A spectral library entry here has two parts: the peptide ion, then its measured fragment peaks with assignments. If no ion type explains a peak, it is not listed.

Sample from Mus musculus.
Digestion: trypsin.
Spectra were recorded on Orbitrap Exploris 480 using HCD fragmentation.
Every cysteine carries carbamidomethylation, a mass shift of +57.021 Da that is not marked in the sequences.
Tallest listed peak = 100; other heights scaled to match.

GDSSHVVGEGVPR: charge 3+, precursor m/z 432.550
110.07 <46> immonium H
145.06 <33> a2
159.08 <12> internal-GE-CO
173.06 <38> b2
175.12 <33> y1
187.07 <15> internal-GE
255.15 <28> y2-NH3
272.17 <96> y2
312.13 <30> internal-SSH
411.20 <35> internal-SSHV
428.26 <97> y4
475.26 <19> y9(2+)
484.17 <14> b5
510.27 <11> y10-NH3(2+)
518.78 <12> y10(2+)
555.25 <14> a6
557.31 <22> y5
562.30 <32> y11(2+)
565.23 <15> b6-H2O
583.25 <34> b6
596.31 <13> y6-H2O
614.33 <100> y6
682.32 <15> b7
713.39 <66> y7
812.46 <29> y8
925.40 <15> b10
Probability correct: 99%

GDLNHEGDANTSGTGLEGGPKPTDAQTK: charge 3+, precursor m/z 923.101
129.10 <11> y1-H2O
147.11 <12> y1
248.16 <34> y2
447.26 <30> y4
509.25 <18> a5
537.25 <20> b5
550.29 <26> y11(2+)
597.25 <9> b12-H2O(2+)
638.29 <9> a6
666.29 <33> b6
760.38 <32> y7
778.90 <10> y16(2+)
822.41 <11> y17(2+)
838.34 <17> b8
909.37 <10> b9
917.10 <41> precursor-H2O(3+)
917.43 <100> precursor-NH3(3+)
965.49 <28> y20(2+)
985.53 <13> y9
1042.55 <12> y10
1051.51 <46> y22(2+)
1099.56 <21> y11
1116.03 <34> y23(2+)
1161.02 <24> b24(2+)
1228.64 <10> y12
1260.57 <12> b26(2+)
1668.72 <11> b17
Probability correct: 99%

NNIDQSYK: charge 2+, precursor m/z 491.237
129.10 <22> y1-H2O
130.09 <12> y1-NH3
136.08 <8> immonium Y
147.11 <28> y1
201.10 <9> a2
212.07 <29> b2-NH3
229.09 <47> b2
310.18 <15> y2
325.15 <6> b3-NH3
342.18 <9> b3
397.21 <25> y3
507.26 <9> y4-H2O
508.24 <17> y4-NH3
525.27 <30> y4
623.27 <9> y5-NH3
640.29 <100> y5
753.38 <55> y6
850.39 <12> y7-NH3
867.42 <13> y7
Probability correct: 99%

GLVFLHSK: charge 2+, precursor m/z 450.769
110.07 <23> immonium H
120.08 <24> immonium F
129.10 <24> y1-H2O
130.09 <9> y1-NH3
143.12 <100> a2
147.11 <22> y1
171.11 <56> b2
219.15 <13> internal-VF-CO
225.10 <6> internal-HS
234.15 <11> y2
247.14 <6> internal-VF
251.15 <7> internal-LH
270.18 <12> b3
338.18 <5> internal-LHS
353.19 <5> y3-H2O
365.72 <23> y6(2+)
371.20 <29> y3
398.22 <17> internal-FLH
484.29 <25> y4
613.35 <7> y5-H2O
631.36 <85> y5
712.41 <8> y6-H2O
730.43 <71> y6
Probability correct: 99%